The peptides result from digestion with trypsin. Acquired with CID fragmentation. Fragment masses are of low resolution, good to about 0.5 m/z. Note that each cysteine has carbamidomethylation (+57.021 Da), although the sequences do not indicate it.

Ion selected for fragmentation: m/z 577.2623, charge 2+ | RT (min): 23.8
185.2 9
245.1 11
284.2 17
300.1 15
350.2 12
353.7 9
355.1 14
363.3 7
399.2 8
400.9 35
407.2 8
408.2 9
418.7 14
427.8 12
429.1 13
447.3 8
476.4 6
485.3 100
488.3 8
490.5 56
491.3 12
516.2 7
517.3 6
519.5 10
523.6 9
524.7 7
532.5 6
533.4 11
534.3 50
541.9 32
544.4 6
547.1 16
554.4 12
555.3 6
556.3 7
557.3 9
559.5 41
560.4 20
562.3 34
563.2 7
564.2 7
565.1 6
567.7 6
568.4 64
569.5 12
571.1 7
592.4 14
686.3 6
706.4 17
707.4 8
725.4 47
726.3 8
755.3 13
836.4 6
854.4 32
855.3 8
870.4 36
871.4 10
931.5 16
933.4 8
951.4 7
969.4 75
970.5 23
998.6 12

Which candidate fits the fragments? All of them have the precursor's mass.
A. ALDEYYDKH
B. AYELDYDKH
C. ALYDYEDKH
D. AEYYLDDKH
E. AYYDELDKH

A.

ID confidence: very strong, 99%
Peak labels:
284.2,y2 +KH
399.2,y3 +D
562.3,y4 +Y
725.4,y5 +Y
363.3,y5++
854.4,y6 +E
427.8,y6++
969.4,y7 +D
485.3,y7++
541.9,y8++ +L
185.2,b2 +AL
300.1,b3 +D
429.1,b4 +E
592.4,b5 +Y
755.3,b6 +Y
870.4,b7 +D
998.6,b8 +K
544.4,y4-H2O
836.4,y6-H2O
951.4,y7-H2O
564.2,a5
568.4,prec-H2O++
563.2,y4 isotope
726.3,y5 isotope
855.3,y6 isotope
871.4,b7 isotope
970.5,y7 isotope